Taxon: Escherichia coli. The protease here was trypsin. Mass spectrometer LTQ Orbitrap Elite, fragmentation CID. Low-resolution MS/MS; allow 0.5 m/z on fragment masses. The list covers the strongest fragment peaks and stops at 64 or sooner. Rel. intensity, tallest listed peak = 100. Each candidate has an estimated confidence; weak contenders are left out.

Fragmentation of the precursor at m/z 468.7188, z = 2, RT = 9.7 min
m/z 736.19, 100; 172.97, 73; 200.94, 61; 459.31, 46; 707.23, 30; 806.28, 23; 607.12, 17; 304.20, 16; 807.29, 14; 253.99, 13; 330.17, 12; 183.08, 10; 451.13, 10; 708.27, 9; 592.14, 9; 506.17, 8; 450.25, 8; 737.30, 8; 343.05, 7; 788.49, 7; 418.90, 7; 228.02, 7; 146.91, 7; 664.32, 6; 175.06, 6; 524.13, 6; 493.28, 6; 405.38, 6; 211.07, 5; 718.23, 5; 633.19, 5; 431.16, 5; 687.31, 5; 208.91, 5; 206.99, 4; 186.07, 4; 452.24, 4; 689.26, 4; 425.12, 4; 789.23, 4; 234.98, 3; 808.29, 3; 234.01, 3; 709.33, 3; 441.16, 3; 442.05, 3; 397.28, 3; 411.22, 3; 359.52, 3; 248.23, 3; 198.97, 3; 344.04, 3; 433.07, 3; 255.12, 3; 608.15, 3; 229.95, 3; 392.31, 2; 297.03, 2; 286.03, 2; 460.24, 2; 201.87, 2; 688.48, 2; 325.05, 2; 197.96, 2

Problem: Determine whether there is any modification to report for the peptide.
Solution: The answer is no.

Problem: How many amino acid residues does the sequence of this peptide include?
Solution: The peptide has 8 residues.

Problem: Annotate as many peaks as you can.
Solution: {"175.06": "y1 +R", "506.17": "y4 +SDE", "253.99": "y4^2", "607.12": "y5 +T", "736.19": "y6 +E", "200.94": "b2 +TV", "330.17": "b3 +E", "431.16": "b4 +T", "633.19": "b6 +SD", "286.03": "y2-H2O", "718.23": "y6-H2O", "183.08": "b2-H2O", "172.97": "a2", "304.20": "y2 or y5^2", "459.31": "parent-H2O^2", "608.15": "y5 iso1", "737.30": "y6 iso1"}

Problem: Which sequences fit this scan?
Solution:
- TVETSDER - confident

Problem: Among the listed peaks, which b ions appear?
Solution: b2, b3, b4 and b6.

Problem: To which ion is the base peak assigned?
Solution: That's y6 at m/z 736.19, in other words the last 6 residues (ETSDER), charge 1+.